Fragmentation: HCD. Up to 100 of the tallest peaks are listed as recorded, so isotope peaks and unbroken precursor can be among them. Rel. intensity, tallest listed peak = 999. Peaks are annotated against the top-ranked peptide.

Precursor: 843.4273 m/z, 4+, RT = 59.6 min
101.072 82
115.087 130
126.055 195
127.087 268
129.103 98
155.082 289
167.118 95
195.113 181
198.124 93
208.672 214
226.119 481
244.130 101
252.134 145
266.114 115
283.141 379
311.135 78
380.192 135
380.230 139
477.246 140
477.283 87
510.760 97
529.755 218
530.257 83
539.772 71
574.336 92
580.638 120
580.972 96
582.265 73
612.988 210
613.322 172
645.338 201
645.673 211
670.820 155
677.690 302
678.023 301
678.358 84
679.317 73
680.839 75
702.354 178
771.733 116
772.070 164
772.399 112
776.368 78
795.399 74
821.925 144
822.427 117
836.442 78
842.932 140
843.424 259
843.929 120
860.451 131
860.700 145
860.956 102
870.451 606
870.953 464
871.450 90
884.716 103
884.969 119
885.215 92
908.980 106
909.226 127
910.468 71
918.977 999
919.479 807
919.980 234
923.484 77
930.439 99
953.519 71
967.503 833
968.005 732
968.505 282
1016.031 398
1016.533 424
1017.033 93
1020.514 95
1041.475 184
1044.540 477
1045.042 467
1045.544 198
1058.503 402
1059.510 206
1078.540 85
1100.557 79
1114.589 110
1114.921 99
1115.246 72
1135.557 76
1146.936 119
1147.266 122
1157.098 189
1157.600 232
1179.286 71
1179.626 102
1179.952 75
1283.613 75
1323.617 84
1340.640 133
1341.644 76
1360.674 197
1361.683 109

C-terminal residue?
Q = glutamine.

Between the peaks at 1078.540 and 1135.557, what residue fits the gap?
Between the peaks lies a gap of 57.017, matching glycine (G), for which the residue mass is 57.021.

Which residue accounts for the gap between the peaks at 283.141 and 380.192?
The distance between the peaks is 97.051, which fits the residue mass of proline (P), 97.053.

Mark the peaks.
244.130: y2 +PQ, 1078.540: y10, 539.772: y10^2+, 1135.557: y11 +G, 1360.674: y13 +PQ, 680.839: y13^2+, 821.925: y16^2+ +PGK, 870.451: y17^2+ +P, 580.638: y17^3+, 918.977: y18^2+ +P, 612.988: y18^3+, 967.503: y19^2+ +P, 645.338: y19^3+, 1016.031: y20^2+ +P, 677.690: y20^3+, 1044.540: y21^2+ +G, 1157.098: y23^2+ +PQ, 771.733: y23^3+, 226.119: b2 +PQ, 283.141: b3 +G, 380.192: b4 +P, 477.246: b5 +P, 702.354: b7 +PQ, 930.439: b10 +GGN, 1058.503: b11 +Q, 1283.613: b13 +PQ, 1340.640: b14 +G, 910.468: y18-NH3^2+, 266.114: b3-NH3, 1041.475: b11-NH3, 1323.617: b14-NH3, 198.124: a2, 843.424: p^4+, 127.087: internal GP-CO, 155.082: internal GP, 167.118: internal PP-CO, 195.113: internal PP, 252.134: internal GPP, 380.230: internal PPGK, 477.283: internal PPPGK, 574.336: internal PPPPGK, 582.265: internal PQGGNQ, 101.072: immonium Q, 580.972: y17^3+ M+1, 613.322: y18^3+ M+1, 645.673: y19^3+ M+1, 678.023: y20^3+ M+1, 678.358: y20^3+ M+2, 772.070: y23^3+ M+1, 772.399: y23^3+ M+2, 822.427: y16^2+ M+1, 870.953: y17^2+ M+1, 871.450: y17^2+ M+2, 919.479: y18^2+ M+1, 919.980: y18^2+ M+2, 968.005: y19^2+ M+1, 968.505: y19^2+ M+2, 1016.533: y20^2+ M+1, 1017.033: y20^2+ M+2, 1045.042: y21^2+ M+1, 1045.544: y21^2+ M+2, 1059.510: b11 M+1, 1157.600: y23^2+ M+1, 1341.644: b14 M+1, 1361.683: y13 M+1

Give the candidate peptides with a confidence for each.
1. PQGPPPQGGNQPQGPPPPPGKPQGPPQQGGNRPQ (confident)

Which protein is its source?
Basic salivary proline-rich protein 1 (PRB1, P04280), residues 219 to 252.

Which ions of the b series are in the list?
b2, b3, b4, b5, b7, b10, b11, b13 and b14.

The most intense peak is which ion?
m/z 918.977 corresponds to y18^2+, i.e. the last 18 residues (PPPGKPQGPPQQGGNRPQ), charge 2+.

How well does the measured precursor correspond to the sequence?
The m/z calculates to 843.4252, so the error is +2.5 ppm.